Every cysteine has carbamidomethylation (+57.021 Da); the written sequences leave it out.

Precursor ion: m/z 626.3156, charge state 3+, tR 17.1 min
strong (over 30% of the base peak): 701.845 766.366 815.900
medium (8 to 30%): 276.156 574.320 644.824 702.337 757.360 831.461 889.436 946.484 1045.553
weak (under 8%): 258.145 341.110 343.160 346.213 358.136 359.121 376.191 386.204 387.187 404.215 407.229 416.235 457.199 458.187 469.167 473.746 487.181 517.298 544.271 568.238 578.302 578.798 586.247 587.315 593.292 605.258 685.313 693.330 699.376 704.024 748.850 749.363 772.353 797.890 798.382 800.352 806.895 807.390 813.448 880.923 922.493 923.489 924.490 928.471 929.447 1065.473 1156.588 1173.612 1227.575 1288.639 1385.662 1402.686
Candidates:
1) VFVENDQVDEKGLQEK | 0.99
PTMs: none; Mass error: +1.9 ppm; Matched intensity: 84%; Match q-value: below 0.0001; From protein: Biopolymer transport protein, ExbD/TolR family (MXAN_1447, Q1DCB9); Residues: 74-89; Protein's organism: Myxococcus xanthus
Peak labels:
| m/z | ion |
|---|---|
| 258.15 | y2-H2O |
| 276.16 | y2 |
| 341.11 | int END-H2O |
| 343.16 | int VEN |
| 346.21 | b3 |
| 358.14 | int NDQ |
| 359.12 | int END |
| 386.20 | y3-H2O |
| 387.19 | y3-NH3 |
| 404.22 | y3 |
| 407.23 | y7-H2O++ |
| 416.24 | y7++ |
| 458.19 | int VEND |
| 473.75 | y8++ |
| 487.18 | int ENDQ |
| 517.30 | y4 |
| 544.27 | y14+++ |
| 574.32 | y5 |
| 578.30 | y10-H2O++ |
| 578.80 | y10-NH3++ |
| 587.32 | y10++ |
| 593.29 | y15+++ |
| 644.82 | y11++ |
| 693.33 | y12-NH3++ |
| 701.85 | y12++ |
| 757.36 | y13-H2O++ |
| 766.37 | y13++ |
| 806.90 | y14-H2O++ |
| 807.39 | y14-NH3++ |
| 813.45 | y7-H2O |
| 815.90 | y14++ |
| 831.46 | y7 |
| 880.92 | y15-NH3++ |
| 889.44 | y15++ |
| 928.47 | y8-H2O |
| 946.48 | y8 |
| 1045.55 | y9 |
| 1156.59 | y10-NH3 |
| 1173.61 | y10 |
| 1288.64 | y11 |
| 1385.66 | y12-NH3 |
| 1402.69 | y12 |

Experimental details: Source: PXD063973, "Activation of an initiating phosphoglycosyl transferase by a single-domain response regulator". organism=Myxococcus xanthus DK 1622. Conditions of this sample: strain: DK1622 background; material: cells. The peptides come from proteins digested with trypsin. Acquisition details: instrument Orbitrap Exploris 480, fragmentation HCD.